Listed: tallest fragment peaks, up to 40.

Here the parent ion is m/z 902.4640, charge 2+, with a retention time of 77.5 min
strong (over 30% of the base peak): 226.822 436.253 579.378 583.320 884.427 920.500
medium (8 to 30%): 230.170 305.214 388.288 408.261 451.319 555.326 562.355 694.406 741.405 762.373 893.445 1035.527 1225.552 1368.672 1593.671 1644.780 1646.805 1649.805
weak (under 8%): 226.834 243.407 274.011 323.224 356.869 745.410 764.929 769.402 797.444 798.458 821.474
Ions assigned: whole tag (305.214), a1 (408.261), b1 (436.253), y1 (451.319), a2 (555.326), y2-NH3 (562.355), y2 (579.378), b2 (583.320), y3 (694.406), a3 (741.405), b3 (769.402), b4 (884.427), y5 (920.500), y6 (1035.527), b7 (1225.552), y8 (1368.672)
Putative IDs: {"[TMTpro]-MFWDPEDQK[TMTpro]": "firm"}
Modifications: a TMTpro tag on the N-terminus and a TMTpro tag on K9 | Chemical formula: C70[13C]14H124N14[15N]4O23S | Share of listed intensity explained: 64% | Bond coverage: 7 of 8 | Organism: Bdellovibrio bacteriovorus | Measured neutral mass: 1802.913 Da | Residues the ladder does not order: P5-E6

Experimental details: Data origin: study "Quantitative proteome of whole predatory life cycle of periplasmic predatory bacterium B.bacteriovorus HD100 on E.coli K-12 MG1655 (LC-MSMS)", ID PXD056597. Sample: Bdellovibrio bacteriovorus HD100. The sample: strain: HD100 and K-12 MG1655; material: cell pellet; genotype: wild type; medium: Ca/HEPES buffer. The sample was digested using trypsin. Data acquired on Orbitrap Fusion Lumos.